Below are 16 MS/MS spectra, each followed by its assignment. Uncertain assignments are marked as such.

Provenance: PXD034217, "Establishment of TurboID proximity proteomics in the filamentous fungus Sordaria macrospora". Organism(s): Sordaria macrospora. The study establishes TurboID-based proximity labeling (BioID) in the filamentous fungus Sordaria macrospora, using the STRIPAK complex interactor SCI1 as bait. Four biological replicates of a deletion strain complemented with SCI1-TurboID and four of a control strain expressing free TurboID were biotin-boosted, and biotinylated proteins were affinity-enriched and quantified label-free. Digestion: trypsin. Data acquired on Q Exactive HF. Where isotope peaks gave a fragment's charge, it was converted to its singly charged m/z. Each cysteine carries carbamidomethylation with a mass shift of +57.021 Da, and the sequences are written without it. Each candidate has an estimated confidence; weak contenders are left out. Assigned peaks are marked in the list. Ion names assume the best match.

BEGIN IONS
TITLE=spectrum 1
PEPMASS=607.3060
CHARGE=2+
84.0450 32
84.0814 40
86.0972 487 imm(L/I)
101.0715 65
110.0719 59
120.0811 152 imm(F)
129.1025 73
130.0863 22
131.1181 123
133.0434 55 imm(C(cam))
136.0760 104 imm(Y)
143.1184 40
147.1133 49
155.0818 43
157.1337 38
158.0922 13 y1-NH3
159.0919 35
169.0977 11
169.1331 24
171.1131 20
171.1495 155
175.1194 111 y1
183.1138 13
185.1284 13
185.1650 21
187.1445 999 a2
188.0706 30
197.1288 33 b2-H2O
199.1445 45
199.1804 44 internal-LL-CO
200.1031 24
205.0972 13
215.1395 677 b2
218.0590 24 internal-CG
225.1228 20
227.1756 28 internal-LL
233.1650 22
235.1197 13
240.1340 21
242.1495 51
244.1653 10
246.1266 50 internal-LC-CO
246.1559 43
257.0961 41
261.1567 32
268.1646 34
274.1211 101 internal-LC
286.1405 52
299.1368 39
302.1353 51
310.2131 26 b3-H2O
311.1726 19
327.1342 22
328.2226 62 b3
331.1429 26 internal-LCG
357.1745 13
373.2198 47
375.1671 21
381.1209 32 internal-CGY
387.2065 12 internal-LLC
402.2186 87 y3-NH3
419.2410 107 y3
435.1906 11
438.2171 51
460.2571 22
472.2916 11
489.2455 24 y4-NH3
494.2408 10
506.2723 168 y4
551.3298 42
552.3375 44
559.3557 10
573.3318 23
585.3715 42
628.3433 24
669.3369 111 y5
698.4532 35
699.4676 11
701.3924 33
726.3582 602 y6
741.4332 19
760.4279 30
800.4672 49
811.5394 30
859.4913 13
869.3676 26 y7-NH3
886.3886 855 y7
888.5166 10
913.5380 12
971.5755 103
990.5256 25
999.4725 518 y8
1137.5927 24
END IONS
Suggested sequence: TLLCGYSPFR
How sure: 99%
Protein: calcium/calmodulin-dependent protein kinase (SMACR_04619, A0A8S9A796)

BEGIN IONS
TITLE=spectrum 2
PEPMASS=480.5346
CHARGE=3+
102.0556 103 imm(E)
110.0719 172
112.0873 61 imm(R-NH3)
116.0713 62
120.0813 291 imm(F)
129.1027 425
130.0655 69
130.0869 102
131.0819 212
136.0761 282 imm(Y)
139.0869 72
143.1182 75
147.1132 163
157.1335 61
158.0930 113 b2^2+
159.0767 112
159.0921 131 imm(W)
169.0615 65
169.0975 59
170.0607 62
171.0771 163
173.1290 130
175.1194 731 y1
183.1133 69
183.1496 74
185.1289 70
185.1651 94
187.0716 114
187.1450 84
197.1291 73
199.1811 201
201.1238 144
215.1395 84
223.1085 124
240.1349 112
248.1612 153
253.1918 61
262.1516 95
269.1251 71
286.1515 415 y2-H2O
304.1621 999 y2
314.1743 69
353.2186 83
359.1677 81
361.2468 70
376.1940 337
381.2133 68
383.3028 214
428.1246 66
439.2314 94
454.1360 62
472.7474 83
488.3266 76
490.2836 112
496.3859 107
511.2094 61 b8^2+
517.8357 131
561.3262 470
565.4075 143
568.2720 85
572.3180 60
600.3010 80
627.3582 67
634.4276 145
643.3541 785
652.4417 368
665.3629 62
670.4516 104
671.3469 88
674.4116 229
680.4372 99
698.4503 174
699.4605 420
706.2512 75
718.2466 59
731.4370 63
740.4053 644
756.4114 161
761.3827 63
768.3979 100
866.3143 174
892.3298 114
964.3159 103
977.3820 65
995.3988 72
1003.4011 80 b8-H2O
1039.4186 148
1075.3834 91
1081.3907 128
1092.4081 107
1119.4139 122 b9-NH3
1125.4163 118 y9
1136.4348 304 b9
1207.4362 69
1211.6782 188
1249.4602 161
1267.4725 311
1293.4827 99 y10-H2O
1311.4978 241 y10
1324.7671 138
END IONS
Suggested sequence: KWAYETFGDER and a calcium ion in place of two protons (+37.947 Da), position not fixed by the fragments
How sure: 90%
Protein: Biotin carboxylase (SMACR_09567, A0A8S8ZG96)

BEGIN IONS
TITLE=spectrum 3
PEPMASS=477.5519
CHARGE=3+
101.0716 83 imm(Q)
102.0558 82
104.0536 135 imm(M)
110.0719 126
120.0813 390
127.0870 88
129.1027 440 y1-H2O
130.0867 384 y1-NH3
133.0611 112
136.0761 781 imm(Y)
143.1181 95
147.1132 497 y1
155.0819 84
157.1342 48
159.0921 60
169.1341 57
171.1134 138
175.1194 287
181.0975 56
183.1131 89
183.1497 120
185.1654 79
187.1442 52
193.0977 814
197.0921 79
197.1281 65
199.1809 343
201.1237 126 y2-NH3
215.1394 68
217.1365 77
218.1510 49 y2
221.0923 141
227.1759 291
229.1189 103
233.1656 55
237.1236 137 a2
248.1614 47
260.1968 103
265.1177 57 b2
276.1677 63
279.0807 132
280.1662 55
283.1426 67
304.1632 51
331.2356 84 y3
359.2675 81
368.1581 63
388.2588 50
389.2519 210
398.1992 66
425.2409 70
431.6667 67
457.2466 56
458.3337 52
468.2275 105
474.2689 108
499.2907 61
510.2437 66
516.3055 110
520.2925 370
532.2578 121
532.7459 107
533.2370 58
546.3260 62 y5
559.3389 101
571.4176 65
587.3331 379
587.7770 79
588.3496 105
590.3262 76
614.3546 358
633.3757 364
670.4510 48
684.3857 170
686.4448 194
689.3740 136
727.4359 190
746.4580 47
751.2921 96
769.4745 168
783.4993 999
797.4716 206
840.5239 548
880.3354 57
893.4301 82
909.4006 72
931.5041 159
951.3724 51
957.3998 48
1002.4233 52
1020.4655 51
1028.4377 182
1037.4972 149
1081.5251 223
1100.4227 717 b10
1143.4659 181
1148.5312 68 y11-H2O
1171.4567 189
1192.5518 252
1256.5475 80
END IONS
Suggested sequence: TYDADAM(ox)TQSLAK
How sure: 50%

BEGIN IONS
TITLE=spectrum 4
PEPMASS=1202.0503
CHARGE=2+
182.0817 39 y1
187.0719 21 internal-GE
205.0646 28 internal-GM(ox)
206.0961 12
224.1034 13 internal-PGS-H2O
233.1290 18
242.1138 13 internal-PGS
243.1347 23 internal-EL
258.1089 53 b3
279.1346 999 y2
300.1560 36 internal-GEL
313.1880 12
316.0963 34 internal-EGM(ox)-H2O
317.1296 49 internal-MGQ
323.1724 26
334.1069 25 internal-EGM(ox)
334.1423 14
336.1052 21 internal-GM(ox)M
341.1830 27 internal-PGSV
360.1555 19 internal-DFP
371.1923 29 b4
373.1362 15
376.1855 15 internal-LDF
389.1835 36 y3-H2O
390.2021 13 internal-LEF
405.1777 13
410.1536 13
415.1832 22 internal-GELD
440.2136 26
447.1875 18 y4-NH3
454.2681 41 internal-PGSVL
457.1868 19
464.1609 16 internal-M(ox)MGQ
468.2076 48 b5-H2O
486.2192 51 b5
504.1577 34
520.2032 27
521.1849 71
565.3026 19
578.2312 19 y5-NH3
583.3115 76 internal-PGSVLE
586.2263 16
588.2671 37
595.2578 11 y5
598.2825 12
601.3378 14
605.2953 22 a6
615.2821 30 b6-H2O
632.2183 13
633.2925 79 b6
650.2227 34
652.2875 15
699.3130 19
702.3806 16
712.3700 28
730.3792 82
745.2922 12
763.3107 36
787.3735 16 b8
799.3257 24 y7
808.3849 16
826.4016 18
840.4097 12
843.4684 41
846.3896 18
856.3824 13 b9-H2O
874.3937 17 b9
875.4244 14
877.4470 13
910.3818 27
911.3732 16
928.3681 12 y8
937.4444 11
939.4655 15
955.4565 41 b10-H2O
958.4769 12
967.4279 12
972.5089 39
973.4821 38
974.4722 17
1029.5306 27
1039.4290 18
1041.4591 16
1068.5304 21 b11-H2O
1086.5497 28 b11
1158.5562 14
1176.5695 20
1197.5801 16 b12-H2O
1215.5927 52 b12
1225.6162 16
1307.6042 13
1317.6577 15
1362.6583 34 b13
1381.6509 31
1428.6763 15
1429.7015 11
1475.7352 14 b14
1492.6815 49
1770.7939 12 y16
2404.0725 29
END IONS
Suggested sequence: AGELDFPGSVLEFLEGM(ox)MGQPY
How sure: 95%
Protein: Pyruvate carboxylase (SMACR_05967, A0A8S8ZUM7)

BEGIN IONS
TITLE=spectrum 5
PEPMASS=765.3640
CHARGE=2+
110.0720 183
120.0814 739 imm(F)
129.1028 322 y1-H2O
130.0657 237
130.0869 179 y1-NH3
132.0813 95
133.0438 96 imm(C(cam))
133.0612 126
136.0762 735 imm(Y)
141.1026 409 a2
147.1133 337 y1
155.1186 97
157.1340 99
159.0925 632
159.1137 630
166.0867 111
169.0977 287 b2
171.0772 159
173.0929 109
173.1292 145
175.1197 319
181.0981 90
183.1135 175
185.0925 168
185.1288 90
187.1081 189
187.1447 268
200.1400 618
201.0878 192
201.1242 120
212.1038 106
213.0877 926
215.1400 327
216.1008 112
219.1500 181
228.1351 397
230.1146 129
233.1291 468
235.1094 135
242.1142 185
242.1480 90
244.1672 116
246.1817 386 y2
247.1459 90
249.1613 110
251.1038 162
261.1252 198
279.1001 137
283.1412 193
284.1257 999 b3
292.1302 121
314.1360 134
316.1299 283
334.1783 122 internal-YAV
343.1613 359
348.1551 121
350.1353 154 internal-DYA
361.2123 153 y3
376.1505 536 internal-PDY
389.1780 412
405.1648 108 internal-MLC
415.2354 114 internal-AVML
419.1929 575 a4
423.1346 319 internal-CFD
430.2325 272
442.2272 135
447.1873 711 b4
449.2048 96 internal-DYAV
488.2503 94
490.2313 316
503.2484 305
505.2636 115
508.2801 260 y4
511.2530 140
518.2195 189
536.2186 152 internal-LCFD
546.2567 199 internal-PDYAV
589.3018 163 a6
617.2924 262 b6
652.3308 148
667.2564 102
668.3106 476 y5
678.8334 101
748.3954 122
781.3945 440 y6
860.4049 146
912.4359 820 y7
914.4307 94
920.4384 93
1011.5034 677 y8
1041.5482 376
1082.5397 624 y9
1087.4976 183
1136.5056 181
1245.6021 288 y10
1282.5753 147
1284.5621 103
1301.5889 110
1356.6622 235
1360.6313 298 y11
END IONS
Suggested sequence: APDYAVMLCFDVK selected as M+1
How sure: 99%
Protein: Eukaryotic translation initiation factor 5B (SMACR_01718, A0A8S9A5E6)

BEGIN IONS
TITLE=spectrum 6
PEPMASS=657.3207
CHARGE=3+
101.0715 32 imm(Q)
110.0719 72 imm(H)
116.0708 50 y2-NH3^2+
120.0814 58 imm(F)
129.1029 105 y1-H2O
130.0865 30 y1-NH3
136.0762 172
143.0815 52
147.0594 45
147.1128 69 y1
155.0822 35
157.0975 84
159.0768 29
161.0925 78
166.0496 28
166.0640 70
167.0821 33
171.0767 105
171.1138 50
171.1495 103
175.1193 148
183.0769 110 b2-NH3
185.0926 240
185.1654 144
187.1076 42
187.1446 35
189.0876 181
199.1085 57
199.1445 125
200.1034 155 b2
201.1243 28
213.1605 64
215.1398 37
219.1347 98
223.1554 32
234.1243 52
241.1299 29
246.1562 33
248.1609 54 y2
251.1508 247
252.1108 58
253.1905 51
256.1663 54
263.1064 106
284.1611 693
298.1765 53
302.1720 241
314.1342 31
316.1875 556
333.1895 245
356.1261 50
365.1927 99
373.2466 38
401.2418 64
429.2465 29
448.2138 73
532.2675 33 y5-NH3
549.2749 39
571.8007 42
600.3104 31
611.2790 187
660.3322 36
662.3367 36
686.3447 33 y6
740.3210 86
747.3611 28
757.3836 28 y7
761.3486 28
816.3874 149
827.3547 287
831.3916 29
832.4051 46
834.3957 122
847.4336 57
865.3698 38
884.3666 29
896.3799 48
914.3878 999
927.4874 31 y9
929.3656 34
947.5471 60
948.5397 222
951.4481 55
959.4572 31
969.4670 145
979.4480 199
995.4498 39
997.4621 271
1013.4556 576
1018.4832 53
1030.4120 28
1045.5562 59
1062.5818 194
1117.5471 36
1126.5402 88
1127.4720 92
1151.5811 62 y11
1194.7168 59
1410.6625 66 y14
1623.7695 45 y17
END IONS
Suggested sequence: AQFGGVSGN(deam)SHGLAHATETK
How sure: 75%
Alternatives: AQFGGVSGNSHGLAHATETK selected as M+1 (10%)
Protein: Ubiquitin carboxyl-terminal hydrolase (SMACR_09023, A0A8S8ZXH7)

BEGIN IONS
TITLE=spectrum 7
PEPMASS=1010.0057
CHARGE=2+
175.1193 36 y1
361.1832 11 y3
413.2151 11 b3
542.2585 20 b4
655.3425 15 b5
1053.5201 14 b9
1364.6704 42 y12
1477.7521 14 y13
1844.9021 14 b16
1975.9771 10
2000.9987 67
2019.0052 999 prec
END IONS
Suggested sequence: (fo)-LRDEIPTAEYLISEADR
How sure: 35%

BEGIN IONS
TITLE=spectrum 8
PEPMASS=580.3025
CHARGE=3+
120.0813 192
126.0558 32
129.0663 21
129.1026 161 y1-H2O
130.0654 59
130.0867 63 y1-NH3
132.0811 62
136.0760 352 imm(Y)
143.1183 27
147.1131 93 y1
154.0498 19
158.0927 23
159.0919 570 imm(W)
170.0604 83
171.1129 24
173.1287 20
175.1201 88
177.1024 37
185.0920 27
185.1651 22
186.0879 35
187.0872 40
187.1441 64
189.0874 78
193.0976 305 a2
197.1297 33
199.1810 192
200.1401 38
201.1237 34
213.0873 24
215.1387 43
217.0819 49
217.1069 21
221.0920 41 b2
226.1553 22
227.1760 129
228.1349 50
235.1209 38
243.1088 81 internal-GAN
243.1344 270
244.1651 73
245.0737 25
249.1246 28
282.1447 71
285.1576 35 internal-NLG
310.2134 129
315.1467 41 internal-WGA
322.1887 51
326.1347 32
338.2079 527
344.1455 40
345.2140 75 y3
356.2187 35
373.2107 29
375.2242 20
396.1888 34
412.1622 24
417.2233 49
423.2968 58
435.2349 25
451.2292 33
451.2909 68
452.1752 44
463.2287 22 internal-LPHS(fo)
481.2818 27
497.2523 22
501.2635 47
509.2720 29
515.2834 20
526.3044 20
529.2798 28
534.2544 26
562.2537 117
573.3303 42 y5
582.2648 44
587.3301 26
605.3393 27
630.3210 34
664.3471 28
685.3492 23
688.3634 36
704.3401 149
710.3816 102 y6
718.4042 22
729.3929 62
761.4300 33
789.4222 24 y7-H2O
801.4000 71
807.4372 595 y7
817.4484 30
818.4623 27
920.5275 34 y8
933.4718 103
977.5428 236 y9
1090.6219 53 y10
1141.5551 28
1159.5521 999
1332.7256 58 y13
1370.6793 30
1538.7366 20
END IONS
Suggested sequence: GYWGANLGLPHS(fo)LPTK
How sure: 75%
Alternatives: GYWGANLGLPHSLPT(fo)K (10%)
Protein: Small ribosomal subunit protein uS5 (SMACR_07419, A0A8S8ZMB3)

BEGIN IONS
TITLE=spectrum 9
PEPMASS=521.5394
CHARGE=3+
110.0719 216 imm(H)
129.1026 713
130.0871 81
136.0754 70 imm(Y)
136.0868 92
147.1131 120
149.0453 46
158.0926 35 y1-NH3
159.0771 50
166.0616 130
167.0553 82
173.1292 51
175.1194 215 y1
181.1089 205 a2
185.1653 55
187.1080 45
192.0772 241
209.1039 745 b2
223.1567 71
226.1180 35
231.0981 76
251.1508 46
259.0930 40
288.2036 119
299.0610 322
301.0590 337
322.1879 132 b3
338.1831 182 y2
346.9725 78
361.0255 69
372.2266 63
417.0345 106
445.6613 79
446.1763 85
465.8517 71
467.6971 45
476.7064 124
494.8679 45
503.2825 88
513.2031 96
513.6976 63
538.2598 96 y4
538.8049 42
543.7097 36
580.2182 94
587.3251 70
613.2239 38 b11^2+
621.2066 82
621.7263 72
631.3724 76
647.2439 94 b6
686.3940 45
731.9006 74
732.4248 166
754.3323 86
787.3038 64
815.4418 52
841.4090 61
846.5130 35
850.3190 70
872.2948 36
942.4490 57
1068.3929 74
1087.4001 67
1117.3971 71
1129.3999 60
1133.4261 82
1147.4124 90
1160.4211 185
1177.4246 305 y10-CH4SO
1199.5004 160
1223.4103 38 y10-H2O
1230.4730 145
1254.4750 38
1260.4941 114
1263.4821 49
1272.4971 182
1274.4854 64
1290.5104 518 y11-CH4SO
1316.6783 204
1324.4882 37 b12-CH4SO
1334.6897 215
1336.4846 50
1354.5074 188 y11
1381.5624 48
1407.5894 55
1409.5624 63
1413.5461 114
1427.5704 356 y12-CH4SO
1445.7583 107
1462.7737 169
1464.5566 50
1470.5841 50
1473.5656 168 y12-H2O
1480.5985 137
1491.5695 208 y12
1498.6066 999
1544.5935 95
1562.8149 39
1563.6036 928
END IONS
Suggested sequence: AHIASEACM(ox)AEYR, carrying a calcium ion in place of two protons (+37.947 Da) at an undetermined site
How sure: 90%
Protein: Biotin carboxylase (SMACR_09567, A0A8S8ZG96)

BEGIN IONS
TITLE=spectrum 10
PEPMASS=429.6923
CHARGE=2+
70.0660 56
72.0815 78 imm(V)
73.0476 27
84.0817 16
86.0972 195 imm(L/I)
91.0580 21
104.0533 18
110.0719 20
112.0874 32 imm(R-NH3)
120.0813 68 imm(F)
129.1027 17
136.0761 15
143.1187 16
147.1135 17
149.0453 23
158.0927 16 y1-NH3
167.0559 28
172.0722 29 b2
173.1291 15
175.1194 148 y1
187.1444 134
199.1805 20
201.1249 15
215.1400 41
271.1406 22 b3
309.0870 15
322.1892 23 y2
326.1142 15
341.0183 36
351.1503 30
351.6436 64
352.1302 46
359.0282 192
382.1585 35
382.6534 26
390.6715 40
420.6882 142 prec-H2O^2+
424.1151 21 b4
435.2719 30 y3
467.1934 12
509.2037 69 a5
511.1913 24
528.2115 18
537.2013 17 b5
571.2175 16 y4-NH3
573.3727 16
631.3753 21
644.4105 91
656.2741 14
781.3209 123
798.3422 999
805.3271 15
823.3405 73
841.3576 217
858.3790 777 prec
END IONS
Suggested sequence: NGVDIFR with a calcium ion in place of two protons (+37.947 Da) (unlocalised)
How sure: 70%

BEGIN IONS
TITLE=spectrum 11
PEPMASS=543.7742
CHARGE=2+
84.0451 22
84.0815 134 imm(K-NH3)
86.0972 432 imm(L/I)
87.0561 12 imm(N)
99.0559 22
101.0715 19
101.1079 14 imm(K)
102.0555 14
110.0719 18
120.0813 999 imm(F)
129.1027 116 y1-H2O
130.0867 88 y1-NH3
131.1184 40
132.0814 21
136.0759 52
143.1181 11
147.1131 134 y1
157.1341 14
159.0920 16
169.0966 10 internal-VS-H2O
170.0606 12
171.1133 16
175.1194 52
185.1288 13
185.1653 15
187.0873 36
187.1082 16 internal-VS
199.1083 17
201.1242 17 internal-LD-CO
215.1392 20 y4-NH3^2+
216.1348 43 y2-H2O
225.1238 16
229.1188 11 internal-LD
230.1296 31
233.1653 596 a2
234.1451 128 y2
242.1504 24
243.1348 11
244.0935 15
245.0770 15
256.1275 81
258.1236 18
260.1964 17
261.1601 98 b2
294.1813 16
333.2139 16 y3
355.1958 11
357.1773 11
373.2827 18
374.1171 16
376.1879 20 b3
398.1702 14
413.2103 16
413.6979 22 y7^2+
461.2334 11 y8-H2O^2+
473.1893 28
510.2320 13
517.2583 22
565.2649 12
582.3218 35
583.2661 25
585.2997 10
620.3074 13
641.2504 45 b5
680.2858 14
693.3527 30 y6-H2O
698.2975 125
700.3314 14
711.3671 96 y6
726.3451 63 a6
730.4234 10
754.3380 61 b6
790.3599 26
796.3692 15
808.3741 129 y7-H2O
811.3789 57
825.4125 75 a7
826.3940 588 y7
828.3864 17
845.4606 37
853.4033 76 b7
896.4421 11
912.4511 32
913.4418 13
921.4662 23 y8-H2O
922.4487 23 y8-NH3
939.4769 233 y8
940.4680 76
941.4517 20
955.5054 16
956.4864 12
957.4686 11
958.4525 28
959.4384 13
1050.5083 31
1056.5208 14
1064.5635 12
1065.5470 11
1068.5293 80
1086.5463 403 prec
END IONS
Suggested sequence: FLDENLVSK + a sodium ion in place of a proton (+21.982 Da) (site open)
How sure: 90%
Protein: Biotin carboxylase (SMACR_09567, A0A8S8ZG96)

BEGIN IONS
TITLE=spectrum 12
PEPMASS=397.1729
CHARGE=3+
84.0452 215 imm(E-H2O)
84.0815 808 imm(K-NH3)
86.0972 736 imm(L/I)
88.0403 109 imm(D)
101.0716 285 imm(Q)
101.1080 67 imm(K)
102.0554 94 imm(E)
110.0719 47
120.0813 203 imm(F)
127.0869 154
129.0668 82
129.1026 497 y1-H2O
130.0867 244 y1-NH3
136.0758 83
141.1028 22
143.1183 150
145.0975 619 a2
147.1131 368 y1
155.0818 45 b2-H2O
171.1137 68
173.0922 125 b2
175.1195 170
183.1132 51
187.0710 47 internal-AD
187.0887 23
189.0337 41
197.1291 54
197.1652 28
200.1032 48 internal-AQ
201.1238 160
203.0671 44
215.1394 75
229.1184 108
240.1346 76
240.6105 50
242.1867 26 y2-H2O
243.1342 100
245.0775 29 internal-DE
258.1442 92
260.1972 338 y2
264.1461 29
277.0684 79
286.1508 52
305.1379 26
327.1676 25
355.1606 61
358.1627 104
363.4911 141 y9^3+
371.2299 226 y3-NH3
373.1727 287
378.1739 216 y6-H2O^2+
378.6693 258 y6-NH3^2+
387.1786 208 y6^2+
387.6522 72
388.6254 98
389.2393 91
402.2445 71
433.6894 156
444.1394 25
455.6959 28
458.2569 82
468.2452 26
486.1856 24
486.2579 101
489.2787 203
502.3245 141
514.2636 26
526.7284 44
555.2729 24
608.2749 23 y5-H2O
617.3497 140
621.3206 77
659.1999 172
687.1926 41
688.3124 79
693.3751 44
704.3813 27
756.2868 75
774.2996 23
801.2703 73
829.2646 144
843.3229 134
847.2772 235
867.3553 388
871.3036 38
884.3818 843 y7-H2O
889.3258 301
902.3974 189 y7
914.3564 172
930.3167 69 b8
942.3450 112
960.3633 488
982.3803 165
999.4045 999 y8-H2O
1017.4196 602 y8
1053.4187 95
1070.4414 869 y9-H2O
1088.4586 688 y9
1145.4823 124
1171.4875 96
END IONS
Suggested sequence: TADEFEAQLK with a calcium ion in place of two protons (+37.947 Da) (unlocalised)
How sure: 90%
Protein: Uncharacterized protein (SMACR_01282, A0A8S8ZXI4)

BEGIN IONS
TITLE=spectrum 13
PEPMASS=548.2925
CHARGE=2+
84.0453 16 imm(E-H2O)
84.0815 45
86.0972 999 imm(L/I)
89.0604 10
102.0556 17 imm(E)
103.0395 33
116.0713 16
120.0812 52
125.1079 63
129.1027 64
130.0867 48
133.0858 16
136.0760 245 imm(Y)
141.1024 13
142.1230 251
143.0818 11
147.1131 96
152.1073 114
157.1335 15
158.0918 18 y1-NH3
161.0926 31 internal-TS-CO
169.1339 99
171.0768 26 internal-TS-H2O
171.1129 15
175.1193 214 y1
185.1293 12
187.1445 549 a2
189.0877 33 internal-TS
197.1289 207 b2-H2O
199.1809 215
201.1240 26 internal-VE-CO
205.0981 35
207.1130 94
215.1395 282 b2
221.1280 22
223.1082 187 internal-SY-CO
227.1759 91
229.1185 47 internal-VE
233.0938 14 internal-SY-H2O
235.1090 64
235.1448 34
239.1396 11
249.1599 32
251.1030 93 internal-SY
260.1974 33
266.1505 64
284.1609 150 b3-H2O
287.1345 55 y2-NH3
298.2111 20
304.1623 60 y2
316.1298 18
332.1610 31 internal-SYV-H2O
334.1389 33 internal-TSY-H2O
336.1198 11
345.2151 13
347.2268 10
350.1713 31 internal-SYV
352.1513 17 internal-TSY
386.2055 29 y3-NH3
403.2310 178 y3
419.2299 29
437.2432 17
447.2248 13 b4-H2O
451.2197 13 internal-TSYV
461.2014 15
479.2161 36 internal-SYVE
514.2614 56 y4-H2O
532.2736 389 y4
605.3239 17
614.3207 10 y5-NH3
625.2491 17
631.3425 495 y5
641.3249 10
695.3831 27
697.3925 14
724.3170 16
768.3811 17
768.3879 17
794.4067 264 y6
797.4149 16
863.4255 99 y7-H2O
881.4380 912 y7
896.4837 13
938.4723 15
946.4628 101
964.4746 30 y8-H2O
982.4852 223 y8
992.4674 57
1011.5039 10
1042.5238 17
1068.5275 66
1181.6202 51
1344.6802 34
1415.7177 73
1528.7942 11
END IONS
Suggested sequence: LTSYVEVER
How sure: 99%
Protein: Biotin carboxylase (SMACR_09567, A0A8S8ZG96)

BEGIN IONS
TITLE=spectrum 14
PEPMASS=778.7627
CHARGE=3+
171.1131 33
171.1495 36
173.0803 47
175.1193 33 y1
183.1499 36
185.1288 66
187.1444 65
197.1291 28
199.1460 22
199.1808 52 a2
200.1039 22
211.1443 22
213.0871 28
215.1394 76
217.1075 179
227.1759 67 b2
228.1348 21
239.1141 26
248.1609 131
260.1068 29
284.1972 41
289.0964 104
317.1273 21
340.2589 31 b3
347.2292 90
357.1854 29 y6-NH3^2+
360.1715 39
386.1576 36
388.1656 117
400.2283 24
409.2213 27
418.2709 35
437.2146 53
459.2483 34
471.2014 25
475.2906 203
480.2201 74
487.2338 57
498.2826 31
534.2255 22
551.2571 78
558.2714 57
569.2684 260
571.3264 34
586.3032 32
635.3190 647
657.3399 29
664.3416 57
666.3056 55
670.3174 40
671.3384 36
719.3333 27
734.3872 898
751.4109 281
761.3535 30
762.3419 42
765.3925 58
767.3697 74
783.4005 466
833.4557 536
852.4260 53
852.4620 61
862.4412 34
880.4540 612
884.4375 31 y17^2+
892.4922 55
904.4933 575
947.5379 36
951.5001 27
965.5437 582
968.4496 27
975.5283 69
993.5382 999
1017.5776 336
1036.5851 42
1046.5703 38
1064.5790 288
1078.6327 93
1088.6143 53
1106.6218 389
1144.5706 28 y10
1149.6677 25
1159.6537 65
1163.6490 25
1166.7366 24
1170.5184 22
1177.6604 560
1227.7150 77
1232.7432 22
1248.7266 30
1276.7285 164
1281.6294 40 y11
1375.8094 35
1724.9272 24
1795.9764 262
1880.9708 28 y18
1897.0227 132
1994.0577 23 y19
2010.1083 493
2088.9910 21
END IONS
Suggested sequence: LLLLLTGGTGLHSVNNQIQADR selected as M+1
How sure: 30%

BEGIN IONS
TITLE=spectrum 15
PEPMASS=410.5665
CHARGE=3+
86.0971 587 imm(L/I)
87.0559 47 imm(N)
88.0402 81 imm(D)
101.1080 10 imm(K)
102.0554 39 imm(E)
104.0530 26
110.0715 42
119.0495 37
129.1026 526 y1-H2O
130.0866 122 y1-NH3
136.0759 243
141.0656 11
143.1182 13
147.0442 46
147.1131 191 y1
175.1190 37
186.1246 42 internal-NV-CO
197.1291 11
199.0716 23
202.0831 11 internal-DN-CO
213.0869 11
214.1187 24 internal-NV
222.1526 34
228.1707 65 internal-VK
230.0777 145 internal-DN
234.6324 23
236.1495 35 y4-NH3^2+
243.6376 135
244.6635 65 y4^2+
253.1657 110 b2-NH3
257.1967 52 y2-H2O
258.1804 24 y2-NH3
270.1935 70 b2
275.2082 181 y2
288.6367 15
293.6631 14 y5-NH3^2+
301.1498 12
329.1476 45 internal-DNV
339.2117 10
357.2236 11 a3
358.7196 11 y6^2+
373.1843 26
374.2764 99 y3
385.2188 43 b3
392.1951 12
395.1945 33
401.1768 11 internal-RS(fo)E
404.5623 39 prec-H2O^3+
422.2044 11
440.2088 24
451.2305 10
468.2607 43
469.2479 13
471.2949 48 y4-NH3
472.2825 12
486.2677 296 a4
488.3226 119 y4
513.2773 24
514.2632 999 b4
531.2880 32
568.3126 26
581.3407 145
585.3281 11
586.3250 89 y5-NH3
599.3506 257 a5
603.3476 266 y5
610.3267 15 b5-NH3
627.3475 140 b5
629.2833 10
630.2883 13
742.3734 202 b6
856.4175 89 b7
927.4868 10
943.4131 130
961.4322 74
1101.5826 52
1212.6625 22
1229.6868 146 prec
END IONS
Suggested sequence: LRS(fo)EIDNVKK
How sure: 75%

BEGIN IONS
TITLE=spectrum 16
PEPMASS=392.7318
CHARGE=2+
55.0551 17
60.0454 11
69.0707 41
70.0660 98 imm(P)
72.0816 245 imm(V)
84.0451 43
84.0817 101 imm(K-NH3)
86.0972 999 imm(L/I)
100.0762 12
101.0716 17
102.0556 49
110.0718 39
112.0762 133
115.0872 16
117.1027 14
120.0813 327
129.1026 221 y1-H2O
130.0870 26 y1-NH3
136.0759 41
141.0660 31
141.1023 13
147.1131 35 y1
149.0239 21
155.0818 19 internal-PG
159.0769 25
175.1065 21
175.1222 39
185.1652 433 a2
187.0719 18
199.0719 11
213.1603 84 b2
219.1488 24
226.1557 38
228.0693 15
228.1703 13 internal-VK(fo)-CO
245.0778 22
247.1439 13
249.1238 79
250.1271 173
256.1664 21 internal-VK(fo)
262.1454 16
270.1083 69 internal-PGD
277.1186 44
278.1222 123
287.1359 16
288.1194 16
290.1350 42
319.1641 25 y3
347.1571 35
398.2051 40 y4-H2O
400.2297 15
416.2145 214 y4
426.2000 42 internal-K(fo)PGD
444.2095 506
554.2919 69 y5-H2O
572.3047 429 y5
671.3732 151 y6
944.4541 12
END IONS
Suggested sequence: IVK(fo)PGDK
How sure: 70%